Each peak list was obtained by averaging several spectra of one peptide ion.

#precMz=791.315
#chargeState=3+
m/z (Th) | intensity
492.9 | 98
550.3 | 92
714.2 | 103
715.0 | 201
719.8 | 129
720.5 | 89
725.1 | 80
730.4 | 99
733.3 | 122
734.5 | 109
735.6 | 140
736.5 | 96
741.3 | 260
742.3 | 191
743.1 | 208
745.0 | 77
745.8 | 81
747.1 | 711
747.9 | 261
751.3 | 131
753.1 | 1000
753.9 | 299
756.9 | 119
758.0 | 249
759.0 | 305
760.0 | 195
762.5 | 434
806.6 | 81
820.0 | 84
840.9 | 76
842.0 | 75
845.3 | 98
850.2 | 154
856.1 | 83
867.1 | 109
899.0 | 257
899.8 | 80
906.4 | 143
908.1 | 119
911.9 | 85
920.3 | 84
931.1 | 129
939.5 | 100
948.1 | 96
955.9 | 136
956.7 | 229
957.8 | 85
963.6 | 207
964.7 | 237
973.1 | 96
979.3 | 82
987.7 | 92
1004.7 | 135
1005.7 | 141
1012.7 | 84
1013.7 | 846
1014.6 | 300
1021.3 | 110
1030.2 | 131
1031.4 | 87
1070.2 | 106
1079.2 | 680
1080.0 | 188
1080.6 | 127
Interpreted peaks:
1013.7,y17 2+
1079.2,y18 2+
759.0,prec-H3PO4 3+
899.0,y15 2+
956.7,y16 2+
751.3,b13 2+
820.0,b14 2+
Top hit: NTMNDSS(ph)DTQVDIHMDHGFK (45%); NTMNDS(ph)SDTQVDIHMDHGFK (35%); NTMNDSSDT(ph)QVDIHMDHGFK (15%)

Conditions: The biological material was derived from Plasmodium falciparum. MS/MS fragmentation: CID. Fragment masses are of low resolution, good to about 0.5 m/z.